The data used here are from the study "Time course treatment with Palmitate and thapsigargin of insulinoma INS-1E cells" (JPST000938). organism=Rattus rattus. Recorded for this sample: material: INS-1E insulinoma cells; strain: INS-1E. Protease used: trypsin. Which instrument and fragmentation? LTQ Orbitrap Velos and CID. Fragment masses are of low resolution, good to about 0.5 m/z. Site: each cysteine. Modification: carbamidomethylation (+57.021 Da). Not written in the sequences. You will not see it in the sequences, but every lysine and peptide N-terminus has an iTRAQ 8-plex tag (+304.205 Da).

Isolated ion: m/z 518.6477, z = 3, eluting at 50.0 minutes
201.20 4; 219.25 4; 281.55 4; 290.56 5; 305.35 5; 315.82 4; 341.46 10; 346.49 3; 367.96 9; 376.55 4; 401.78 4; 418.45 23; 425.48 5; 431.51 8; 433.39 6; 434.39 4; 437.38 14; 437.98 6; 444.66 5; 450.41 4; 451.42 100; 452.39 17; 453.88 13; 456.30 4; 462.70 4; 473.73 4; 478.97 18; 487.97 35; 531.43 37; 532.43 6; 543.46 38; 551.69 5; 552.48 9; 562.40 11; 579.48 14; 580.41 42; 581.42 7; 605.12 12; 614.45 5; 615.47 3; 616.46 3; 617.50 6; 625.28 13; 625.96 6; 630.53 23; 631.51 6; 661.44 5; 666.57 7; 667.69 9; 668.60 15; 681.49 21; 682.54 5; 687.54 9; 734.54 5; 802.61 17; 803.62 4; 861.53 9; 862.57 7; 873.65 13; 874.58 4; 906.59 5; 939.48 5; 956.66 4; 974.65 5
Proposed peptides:
  IIVGDATEK: firm
Mods: only the fixed ones | Molecular formula: C55[13C]14H120N16[15N]2O21 | Mass error: -4.7 ppm | Explained intensity: 72% | Cleavages seen: 8 of 8 | Precursor neutral mass: 1552.921 Da | Residues the ladder does not order: none
Labelled peaks: y1 451.42, y2 580.41, b8-H2O++ 543.46, b2 531.43, b7++ 487.97, b1 418.45, b3 630.53, y3 681.49, b7-H2O++ 478.97, y1 iso1 452.39, b5 802.61, b6++ 437.38, b6 873.65, y6-H2O++ 453.88, y2-H2O 562.40, y3++ 341.46, y4-H2O++ 367.96, b8++ 552.48, b4 687.54, y2 iso1 581.42, b2 iso1 532.43, b3 iso1 631.51, y1-H2O 433.39, y6-H2O 906.59, b7 974.65, y4-H2O 734.54, y3 iso1 682.54, b5 iso1 803.62, b6 iso1 874.58, b7-H2O 956.66, b5++ 401.78